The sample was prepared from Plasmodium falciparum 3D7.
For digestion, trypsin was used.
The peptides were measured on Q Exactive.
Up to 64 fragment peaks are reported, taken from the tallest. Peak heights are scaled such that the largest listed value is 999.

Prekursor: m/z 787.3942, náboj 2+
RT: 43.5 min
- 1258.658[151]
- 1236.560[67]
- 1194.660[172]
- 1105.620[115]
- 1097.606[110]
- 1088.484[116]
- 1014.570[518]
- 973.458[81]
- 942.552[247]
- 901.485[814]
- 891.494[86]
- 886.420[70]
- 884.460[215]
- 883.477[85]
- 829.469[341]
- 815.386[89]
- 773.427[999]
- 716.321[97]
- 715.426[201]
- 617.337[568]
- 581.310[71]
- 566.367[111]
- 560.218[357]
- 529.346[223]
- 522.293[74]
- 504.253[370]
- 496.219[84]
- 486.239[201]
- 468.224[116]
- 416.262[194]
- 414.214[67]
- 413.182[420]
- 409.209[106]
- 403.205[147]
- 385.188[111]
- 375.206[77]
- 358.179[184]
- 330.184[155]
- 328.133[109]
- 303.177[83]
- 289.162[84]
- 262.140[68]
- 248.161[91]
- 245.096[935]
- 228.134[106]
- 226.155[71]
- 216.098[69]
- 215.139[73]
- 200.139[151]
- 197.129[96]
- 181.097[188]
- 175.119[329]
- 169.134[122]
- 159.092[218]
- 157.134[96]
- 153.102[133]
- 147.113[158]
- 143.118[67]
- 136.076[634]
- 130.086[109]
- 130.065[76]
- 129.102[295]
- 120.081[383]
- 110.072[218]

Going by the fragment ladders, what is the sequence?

The precursor m/z of 787.3942 at charge 2+ translates to a neutral mass of 1572.774 Da.

y ladder as read from the C-terminus, with water plus a proton (19.018) as the base:
y1 175.119: +156.101 = R
y2 289.162: +114.043 = N
y3 403.205: +114.043 = N
y4 504.253: +101.048 = T
y5 617.337: +113.084 = L/I
y 773.427: +156.090 = a gap, perhaps R, or G + V
y 901.485: +128.058 = Q
y 1014.570: +113.085 = L/I
y 1258.658: +244.088 = a gap, perhaps D + E, or M(+15.99) + P
From the final y ion to the whole peptide (MH+): 315.12 = a gap, perhaps E + W

The b ions, taken from the N-terminus, build up from a proton (1.007):
b 413.182: +412.175 = an unassigned stretch
b 560.218: +147.036 = M(+15.99)

Joining the ladders at b 413.182 and y 1258.658: 97.05 = P

Putting the steps together: [315.12]PM(ox)LQ[156.090]LTNNR. This is not a full sequence. Read L as L or I.

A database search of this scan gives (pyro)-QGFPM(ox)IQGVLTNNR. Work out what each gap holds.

The gap of 315.12 is (pyro)-QGF, calculated 315.122.
The gap of 156.090 is GV, calculated 156.090.
The peptide's calculated mass is 1572.772 Da.

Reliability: 0.99
Matched peaks: 120.081: imm. F, 175.119: y1, 197.129: int LT-H2O, 215.139: int LT, 216.098: int TN, 245.096: int PM(ox), 289.162: y2, 358.179: int PM(ox)I, 385.188: a4, 403.205: y3, 413.182: b4, 486.239: y4-H2O, 496.219: b5-CH4SO, 504.253: y4, 560.218: b5, 581.310: y10^2, 617.337: y5, 773.427: y7, 883.477: y8-H2O, 884.460: y8-NH3, 901.485: y8, 1014.570: y9, 1097.606: y10-CH4SO, 1194.660: y11-CH4SO, 1258.658: y11